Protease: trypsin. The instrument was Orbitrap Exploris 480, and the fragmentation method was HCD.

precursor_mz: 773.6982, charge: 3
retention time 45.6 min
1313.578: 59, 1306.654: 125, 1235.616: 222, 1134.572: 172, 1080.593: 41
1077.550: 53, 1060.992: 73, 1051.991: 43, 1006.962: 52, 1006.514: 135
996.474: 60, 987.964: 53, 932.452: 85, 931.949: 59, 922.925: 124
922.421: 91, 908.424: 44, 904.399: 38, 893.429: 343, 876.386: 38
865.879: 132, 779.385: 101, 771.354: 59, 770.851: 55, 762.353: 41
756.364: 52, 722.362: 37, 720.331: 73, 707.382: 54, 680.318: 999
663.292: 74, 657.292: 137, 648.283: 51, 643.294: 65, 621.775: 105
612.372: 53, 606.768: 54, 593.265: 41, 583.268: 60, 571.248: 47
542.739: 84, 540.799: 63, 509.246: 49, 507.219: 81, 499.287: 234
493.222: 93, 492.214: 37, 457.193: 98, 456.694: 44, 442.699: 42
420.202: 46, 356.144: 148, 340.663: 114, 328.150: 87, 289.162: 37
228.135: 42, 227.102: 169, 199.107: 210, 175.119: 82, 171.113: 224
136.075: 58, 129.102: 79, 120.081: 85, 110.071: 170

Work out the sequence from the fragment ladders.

The precursor has m/z 773.6982 and charge 3+, which gives a neutral mass of 2318.073 Da.

The y series goes from the C-terminus, and its starting value is water plus a proton (19.018):
y1 175.119: +156.101 = R
y2 289.162: +114.043 = N
y3 420.202: +131.040 = M
y4 583.268: +163.066 = Y
y5 680.318: +97.050 = P
y6 779.385: +99.067 = V
y7 893.429: +114.044 = N
y8 1006.514: +113.085 = L/I
y9 1077.550: +71.036 = A
y10 1134.572: +57.022 = G
y11 1235.616: +101.044 = T
y12 1306.654: +71.038 = A
Final y -> MH+: 1012.43 = unidentified residues

The b ladder begins at 1.007 (a proton) and is read from the N-terminus:
b2 199.107: +198.100 = a gap consistent with P + T
b3 328.150: +129.043 = E
b4 457.193: +129.043 = E
b? 1313.578: +856.385 = unidentified residues

b 457.193 plus y 1306.654 differs from the neutral mass plus two protons by 556.24 = unidentified residues

Together the steps give [198.100]EE[556.24]ATGALNVPYMNR, with each open stretch written as its mass. Read L as L or I.

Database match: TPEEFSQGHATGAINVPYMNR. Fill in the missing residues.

TP accounts for the 198.100 gap (calc. 198.100).
FSQGH accounts for the 556.24 gap (calc. 556.239).
Peptide mass: 2318.075 Da (calculated).

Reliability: 0.99
Annotation: 110.071 Imm-H, 120.081 Imm-F, 136.075 Imm-Y, 171.113 a2, 175.119 y1, 199.107 b2, 227.102 int. PE, 228.135 int. IN, 289.162 y2, 328.150 b3, 340.663 y5++, 356.144 int. PEE, 420.202 y3, 457.193 b4, 507.219 b9++, 542.739 b10++, 583.268 y4, 593.265 b11++, 621.775 b12++, 648.283 b13-H2O++, 657.292 b13++, 663.292 y5-NH3, 680.318 y5, 722.362 y13++, 762.353 y6-NH3, 770.851 b15++, 771.354 b15++ 13C, 779.385 y6, 893.429 y7, 931.949 y17++, 932.452 y17++ 13C, 987.964 y18-NH3++, 996.474 y18++, 1006.514 y8, 1006.962 b19-H2O++, 1051.991 y19-H2O++, 1060.992 y19++, 1077.550 y9, 1134.572 y10, 1235.616 y11, 1306.654 y12, 1313.578 b13